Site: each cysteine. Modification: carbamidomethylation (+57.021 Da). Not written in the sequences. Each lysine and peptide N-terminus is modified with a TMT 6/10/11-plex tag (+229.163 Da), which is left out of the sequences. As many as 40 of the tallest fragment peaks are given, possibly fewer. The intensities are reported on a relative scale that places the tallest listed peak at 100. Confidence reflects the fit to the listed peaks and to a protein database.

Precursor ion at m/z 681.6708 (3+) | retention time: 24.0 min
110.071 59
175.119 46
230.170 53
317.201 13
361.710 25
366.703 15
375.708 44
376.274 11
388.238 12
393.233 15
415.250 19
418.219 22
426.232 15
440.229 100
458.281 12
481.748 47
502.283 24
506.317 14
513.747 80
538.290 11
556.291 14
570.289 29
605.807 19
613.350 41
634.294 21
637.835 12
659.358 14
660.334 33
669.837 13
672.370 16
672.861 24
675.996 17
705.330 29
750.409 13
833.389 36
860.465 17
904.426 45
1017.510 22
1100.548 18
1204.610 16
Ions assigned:
175.119 → y1
418.219 → y3
634.294 → y5
705.330 → y6
833.389 → y7
904.426 → y8
1017.510 → y9
415.250 → b2
613.350 → b4
750.409 → b5
375.708 → b5^2
440.229 → b6^2
513.747 → b7^2
570.289 → b8^2
605.807 → b9^2
669.837 → b10^2
1100.548 → y10-CH4SO
366.703 → b5-H2O^2
660.334 → p-CH4SO^3
675.996 → p-NH3^3
110.071 → imm(H)
230.170 → tag ion
Ranked matches:
- NAPTHEM(ox)LAQASEWGR (prob. 99%)
Monoisotopic mass: 2041.9843 Da | Matched intensity: 71% | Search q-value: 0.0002 | From protein: FprA family A-type flavoprotein (DQK91_13865, A0A6P1ZEH7) | Position in protein: 376-391 | Organism: Oceanidesulfovibrio marinus | Measured neutral mass: 2041.991 Da | Order taken from the database: N1-A2, P3-T4, S12-E13, W14-G15

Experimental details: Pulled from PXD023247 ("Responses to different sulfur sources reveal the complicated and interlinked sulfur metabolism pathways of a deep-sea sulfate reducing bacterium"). In terms of species, the sample is from Oceanidesulfovibrio marinus. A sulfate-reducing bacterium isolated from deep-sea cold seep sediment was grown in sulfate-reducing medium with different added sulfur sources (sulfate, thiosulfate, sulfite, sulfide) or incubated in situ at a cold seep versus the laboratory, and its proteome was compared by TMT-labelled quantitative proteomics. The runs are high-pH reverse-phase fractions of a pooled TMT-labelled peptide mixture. The sample: run type: fraction series; strain: CS1; material: cells. Protease used: trypsin. Spectra were acquired by HCD fragmentation; the instrument was Q Exactive Plus.